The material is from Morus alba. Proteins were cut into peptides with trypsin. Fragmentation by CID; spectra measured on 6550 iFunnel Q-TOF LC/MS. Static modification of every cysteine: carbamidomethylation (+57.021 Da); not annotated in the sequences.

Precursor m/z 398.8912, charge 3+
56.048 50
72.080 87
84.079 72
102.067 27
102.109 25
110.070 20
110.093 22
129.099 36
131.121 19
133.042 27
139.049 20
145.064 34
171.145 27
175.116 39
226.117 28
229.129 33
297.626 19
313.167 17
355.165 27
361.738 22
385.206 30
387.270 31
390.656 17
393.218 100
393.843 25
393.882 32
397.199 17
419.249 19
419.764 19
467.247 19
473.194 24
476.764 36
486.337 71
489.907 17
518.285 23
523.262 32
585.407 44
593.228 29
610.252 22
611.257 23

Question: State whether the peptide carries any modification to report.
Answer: No, nothing to report.

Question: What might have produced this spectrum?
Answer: KNDDHVVLVR
How sure: confident

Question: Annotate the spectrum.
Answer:
* 393.218 = parent-NH3+++
* 72.080 = V immonium
* 84.079 = K-NH3 immonium
* 486.337 = y4
* 585.407 = y5
* 175.116 = y1
* 476.764 = y8++
* 387.270 = y3
* 593.228 = b5-NH3
* 226.117 = b2-NH3
* 355.165 = b6++
* 473.194 = b4
* 610.252 = b5
* 361.738 = y6++
* 110.070 = H immonium
* 419.249 = y7++

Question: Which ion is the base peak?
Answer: m/z 393.218: parent-NH3+++, the whole peptide after loss of ammonia.